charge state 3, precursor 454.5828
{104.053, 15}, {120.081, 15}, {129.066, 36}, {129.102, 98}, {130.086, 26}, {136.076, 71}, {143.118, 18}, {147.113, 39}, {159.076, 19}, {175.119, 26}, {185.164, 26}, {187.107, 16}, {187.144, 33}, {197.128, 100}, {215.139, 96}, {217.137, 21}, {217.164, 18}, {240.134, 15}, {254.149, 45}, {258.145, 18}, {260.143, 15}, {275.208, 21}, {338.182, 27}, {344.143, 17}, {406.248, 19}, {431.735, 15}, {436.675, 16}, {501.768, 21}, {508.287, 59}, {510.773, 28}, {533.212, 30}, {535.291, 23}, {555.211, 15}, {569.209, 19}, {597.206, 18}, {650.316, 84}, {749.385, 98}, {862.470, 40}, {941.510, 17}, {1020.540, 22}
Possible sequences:
1) EIVGTLVDEMKK 0.99
Modifications: none
Precursor error: -0.5 ppm
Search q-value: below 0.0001
Observed mass: 1360.727 Da
Annotation: 147.113 [y1]; 275.208 [y2]; 406.248 [y3]; 535.291 [y4]; 650.316 [y5]; 749.385 [y6]; 862.470 [y7]; 431.735 [y7^2]; 1020.540 [y9]; 510.773 [y9^2]; 129.102 [y1-H2O]; 130.086 [y1-NH3]; 501.768 [y9-H2O^2]; 215.139 [a2]; 159.076 [internal GT]; 240.134 [internal VGT-H2O]; 258.145 [internal VGT]; 260.143 [internal MK]; 344.143 [internal VDE]; 104.053 [imm. M]

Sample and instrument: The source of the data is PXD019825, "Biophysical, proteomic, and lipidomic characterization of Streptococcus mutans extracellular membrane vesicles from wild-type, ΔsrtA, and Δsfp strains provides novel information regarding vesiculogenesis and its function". Organism(s): Streptococcus mutans serotype C. The sample: material: cytoplasmic membrane; medium: Terleckyj defined medium; genotype: wild type. Proteins were subjected to digestion with trypsin. MS/MS acquired on Q Exactive HF.